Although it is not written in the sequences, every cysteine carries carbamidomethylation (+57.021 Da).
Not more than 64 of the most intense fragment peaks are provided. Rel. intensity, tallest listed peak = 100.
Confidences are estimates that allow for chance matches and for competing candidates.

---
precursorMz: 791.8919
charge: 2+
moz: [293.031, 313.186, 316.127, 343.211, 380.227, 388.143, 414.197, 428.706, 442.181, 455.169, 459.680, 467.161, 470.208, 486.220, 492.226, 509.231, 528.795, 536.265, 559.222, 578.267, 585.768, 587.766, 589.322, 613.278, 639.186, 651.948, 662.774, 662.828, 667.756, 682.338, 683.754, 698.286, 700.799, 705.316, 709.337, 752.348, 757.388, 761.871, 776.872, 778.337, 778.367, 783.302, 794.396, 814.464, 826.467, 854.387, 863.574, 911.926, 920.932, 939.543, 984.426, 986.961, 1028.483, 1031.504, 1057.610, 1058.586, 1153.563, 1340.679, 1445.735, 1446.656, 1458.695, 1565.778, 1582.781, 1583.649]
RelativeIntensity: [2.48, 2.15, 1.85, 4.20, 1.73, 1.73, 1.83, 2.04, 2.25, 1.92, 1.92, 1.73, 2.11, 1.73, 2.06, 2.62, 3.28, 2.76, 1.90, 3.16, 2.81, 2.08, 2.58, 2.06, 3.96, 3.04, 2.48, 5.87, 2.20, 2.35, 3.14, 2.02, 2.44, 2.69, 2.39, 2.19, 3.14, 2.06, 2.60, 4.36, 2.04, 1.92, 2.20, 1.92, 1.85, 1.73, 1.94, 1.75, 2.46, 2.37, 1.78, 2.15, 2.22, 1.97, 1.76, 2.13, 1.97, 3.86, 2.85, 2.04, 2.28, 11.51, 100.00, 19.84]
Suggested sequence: HATCGPGPSYLVPAR
P(correct): 90%
Molecular formula: C69H107N21O20S; Intensity explained: 41%; Backbone bonds with an ion: 4 of 14; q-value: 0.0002; Protein match: Ciliary microtubule associated protein 1B (Cimap1b, Q5M8M2); Location: 61-75
Fragment assignments:
343.211,y3
528.795,y10(2+)
1445.735,y14
778.337,b8
1582.781,parent

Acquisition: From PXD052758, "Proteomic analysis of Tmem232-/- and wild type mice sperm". Taxon: Mus musculus. Experimental condition: material: sperm from caudal epididymis; time: 8 weeks old; multiplexed genotypes: Tmem232 knockout and wild type. enzyme=trypsin. What were the spectra measured on? timsTOF Pro. The peak lists were processed by MaxQuant, which moves fragments of known charge to their 1+ m/z.